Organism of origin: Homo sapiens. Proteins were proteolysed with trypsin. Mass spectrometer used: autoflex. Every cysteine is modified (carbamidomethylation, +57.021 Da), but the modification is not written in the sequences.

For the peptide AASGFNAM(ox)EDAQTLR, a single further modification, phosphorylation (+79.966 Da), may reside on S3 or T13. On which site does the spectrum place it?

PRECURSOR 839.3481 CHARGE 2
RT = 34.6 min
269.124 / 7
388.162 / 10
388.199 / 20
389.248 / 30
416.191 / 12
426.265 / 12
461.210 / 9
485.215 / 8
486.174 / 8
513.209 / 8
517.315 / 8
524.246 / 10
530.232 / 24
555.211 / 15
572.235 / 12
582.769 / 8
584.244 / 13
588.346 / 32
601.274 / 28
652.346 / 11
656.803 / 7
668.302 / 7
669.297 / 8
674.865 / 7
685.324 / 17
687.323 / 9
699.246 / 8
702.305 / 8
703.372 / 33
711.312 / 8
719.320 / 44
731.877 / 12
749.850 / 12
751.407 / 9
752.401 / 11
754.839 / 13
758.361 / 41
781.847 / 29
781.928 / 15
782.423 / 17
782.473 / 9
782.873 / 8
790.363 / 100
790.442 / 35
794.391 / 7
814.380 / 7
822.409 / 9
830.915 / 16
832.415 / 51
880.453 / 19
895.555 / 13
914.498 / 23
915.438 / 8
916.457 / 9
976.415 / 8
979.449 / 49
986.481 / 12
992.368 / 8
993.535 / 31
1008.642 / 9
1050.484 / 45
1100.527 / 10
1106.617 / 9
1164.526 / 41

The modification is on S3: AAS(ph)GFNAM(ox)EDAQTLR. A modification at S3 accounts for y7 at 832.415, y8 at 979.449 and y9 at 1050.484, whereas one at T13 does not.

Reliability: 0.99
What each peak is: {"389.248": "y3", "517.315": "y4", "588.346": "y5", "703.372": "y6", "832.415": "y7", "979.449": "y8", "1050.484": "y9", "1164.526": "y10", "582.769": "y10++", "699.246": "b7", "1100.527": "y10-CH4SO", "719.320": "y13-H3PO4++", "754.839": "y14-H3PO4++", "269.124": "b4-H3PO4", "416.191": "b5-H3PO4", "530.232": "b6-H3PO4", "601.274": "b7-H3PO4", "992.368": "b10-H3PO4", "790.363": "precursor-H3PO4++"}